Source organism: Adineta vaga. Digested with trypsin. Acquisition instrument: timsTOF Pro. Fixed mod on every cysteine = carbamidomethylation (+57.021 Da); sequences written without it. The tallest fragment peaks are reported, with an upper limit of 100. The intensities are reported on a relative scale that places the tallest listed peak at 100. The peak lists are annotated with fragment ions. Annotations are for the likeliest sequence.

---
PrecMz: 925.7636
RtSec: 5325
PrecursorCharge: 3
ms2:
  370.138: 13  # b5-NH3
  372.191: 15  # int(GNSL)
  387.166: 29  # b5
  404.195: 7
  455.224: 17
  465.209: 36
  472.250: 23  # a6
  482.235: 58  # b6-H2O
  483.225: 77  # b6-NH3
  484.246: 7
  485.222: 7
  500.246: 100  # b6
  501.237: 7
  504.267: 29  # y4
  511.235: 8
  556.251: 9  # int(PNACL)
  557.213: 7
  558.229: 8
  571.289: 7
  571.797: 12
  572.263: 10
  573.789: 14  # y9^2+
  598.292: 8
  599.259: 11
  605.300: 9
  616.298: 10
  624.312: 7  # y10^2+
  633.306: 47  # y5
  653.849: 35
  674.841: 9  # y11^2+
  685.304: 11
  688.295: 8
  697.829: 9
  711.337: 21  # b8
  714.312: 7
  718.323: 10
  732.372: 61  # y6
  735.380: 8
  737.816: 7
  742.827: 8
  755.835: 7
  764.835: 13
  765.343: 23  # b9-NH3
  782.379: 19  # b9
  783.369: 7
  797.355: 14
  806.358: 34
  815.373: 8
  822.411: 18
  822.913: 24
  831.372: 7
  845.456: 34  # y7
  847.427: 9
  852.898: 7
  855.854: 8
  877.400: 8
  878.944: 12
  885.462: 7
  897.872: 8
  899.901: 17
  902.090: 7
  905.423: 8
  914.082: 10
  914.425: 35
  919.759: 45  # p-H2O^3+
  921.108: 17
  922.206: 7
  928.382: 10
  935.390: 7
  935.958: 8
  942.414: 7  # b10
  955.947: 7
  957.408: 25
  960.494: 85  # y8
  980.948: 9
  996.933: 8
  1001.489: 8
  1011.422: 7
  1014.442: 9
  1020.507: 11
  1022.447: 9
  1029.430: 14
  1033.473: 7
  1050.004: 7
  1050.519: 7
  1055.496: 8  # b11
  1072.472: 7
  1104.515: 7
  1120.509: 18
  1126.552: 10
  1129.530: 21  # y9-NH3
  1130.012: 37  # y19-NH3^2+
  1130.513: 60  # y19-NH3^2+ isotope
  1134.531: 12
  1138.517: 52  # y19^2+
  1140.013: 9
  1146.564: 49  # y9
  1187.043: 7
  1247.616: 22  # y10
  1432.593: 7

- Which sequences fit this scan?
  GAGNSLPNACLEENTTWDLVEDLEK (0.99)

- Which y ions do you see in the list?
  y4, y5, y6, y7, y8, y9, y10, y11 and y19.